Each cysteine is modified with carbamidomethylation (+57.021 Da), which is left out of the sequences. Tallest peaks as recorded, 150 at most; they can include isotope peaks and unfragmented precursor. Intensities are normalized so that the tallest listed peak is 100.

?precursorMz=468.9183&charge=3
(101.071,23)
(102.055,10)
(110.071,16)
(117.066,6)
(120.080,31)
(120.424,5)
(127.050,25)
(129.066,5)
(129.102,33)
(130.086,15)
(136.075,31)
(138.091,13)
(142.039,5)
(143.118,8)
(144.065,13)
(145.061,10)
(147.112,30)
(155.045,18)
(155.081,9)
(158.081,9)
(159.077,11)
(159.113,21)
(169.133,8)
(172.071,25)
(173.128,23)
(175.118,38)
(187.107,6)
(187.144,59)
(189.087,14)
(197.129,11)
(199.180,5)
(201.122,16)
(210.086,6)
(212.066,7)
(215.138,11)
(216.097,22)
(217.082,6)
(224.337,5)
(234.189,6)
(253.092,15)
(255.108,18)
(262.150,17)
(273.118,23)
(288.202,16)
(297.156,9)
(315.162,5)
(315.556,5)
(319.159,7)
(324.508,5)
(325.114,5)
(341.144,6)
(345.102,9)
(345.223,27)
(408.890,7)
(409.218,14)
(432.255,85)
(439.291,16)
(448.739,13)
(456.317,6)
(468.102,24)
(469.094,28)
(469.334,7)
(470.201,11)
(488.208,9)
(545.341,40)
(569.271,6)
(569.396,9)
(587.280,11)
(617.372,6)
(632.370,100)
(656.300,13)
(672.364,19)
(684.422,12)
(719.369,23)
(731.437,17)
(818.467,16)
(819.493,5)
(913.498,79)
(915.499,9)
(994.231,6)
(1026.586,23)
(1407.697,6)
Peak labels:
Imm-Q: 101.071
a2: 117.066
b2-H2O: 127.050
b2: 145.061
y1: 175.118
b3-H2O: 255.108
b3: 273.118
y2: 288.202
internal-SQV-H2O: 297.156
internal-SQV: 315.162
y3: 345.223
y4: 432.255
b5: 488.208
y5: 545.341
b6-H2O: 569.271
b6: 587.280
y6: 632.370
b7-H2O: 656.300
y7: 731.437
y8: 818.467
First choice: SGQSQVSVSLSGIR
Certainty: secure, 99%
Modified residues: none
Calculated mass: 1403.7369 Da
Explained intensity: 36%
Bonds covered: 11 of 13
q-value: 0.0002
Source protein: Polysaccharide export protein (Fjoh_0353, A5FN31)
Residues: 221-234
Observed mass: 1403.733 Da

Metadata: Source species: Flavobacterium johnsoniae. Sample details: strain: CJ1827 (streptomycin-resistant derivative of ATCC 17061); material: cell lysate; medium: Casitone Yeast Extract (CYE); extract: anti-GFP co-immunoprecipitation after DSSO cross-linking. Digestion: trypsin. These spectra were measured on Q Exactive Plus. Fragment m/z values are singly charged equivalents where a charge could be assigned, and as recorded otherwise.